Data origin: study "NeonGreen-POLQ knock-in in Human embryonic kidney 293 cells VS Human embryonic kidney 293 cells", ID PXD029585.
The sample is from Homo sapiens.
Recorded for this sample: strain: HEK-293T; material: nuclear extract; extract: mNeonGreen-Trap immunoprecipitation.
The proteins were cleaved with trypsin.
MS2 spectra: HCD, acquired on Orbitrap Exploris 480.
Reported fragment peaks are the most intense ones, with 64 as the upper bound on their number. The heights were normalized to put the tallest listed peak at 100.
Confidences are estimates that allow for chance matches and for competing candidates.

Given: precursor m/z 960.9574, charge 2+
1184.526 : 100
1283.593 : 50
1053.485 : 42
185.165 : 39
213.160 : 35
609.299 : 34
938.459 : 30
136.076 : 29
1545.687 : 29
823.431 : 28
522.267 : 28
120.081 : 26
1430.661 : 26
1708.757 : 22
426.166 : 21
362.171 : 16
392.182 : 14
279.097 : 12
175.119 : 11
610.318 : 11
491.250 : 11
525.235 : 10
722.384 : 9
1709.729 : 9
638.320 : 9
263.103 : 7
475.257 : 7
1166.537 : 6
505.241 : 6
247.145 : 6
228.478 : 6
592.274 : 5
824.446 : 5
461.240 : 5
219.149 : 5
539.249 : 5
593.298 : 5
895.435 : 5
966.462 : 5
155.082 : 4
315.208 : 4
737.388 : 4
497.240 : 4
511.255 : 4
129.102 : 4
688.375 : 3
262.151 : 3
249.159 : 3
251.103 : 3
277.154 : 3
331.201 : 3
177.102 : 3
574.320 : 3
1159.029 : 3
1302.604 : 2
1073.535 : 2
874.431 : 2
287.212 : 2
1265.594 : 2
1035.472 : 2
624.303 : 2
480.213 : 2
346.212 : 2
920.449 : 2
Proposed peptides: {"VLYDFVMDDTISPYSR": 0.99}
Chemical formula: C87H129N19O28S
Share of listed intensity explained: 86%
Backbone bonds with an ion: 13 of 15
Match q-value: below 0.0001
Protein: Sphingolipid delta(4)-desaturase DES1 (DEGS1, O15121)
Observed mass: 1919.900 Da
What each peak is: immonium F at 120.081, immonium Y at 136.076, y1 at 175.119, a2 at 185.165, b2 at 213.160, FV-CO internal at 219.149, FV internal at 247.145, LY-CO internal at 249.159, YS internal at 251.103, y2 at 262.151, DF internal at 263.103, LY internal at 277.154, YD internal at 279.097, DFV internal at 362.171, LYD internal at 392.182, YDF internal at 426.166, ISPY internal at 461.240, b4 at 491.250, y4-NH3 at 505.241, y4 at 522.267, YDFV internal at 525.235, LYDF internal at 539.249, y5-NH3 at 592.274, y5 at 609.299, b5 at 638.320, y6 at 722.384, b6 at 737.388, y7 at 823.431, y8-H2O at 920.449, y8 at 938.459, y9-H2O at 1035.472, y9 at 1053.485, y10 at 1184.526, y11-H2O at 1265.594, y11 at 1283.593, y12 at 1430.661, y13 at 1545.687, y14 at 1708.757